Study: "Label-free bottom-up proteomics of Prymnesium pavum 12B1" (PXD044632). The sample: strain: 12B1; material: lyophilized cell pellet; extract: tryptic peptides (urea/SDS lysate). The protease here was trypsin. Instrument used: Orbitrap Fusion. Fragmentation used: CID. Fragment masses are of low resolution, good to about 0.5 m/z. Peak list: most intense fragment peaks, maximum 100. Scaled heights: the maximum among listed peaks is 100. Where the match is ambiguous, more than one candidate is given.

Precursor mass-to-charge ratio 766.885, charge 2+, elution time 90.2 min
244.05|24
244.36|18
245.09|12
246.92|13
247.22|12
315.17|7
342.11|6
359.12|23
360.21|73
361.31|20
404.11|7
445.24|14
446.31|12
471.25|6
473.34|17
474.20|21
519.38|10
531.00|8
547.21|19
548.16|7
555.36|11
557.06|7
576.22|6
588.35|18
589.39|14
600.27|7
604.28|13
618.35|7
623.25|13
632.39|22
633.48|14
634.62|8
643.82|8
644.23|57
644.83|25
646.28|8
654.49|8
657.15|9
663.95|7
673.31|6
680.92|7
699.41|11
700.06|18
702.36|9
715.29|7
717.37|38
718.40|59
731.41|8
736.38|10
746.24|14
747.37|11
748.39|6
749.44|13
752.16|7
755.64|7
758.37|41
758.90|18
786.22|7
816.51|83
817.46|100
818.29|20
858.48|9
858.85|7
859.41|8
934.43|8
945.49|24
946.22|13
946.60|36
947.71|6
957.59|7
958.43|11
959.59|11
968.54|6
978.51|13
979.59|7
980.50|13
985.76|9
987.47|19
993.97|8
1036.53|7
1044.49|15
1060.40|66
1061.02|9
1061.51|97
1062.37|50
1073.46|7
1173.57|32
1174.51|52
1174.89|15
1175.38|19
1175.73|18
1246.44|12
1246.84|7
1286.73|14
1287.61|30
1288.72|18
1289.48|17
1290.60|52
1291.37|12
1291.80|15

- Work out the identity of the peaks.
  244.05  y2+
359.12  y3+
547.21  y5+
618.35  y6+
816.51  y8+
945.49  y9+
1060.40  y10+
1173.57  y11+
1286.73  y12+
644.23  y12++
247.22  b2+
360.21  b3+
473.34  b4+
588.35  b5+
717.37  b6+
1174.51  b11+
600.27  y6-H2O+
699.41  b6-H2O+
968.54  b9-H2O+
445.24  a4+
361.31  b3+ iso1
548.16  y5+ iso1

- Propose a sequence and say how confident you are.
  1. FVLLDEPTAGMDPK [0.99]

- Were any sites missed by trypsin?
  No missed sites.

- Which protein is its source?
  ABC transporter domain-containing protein (AB1Y20_007515, A0AB34IVG1), residues 641 to 654 (not unique: other genes encoding it, 1).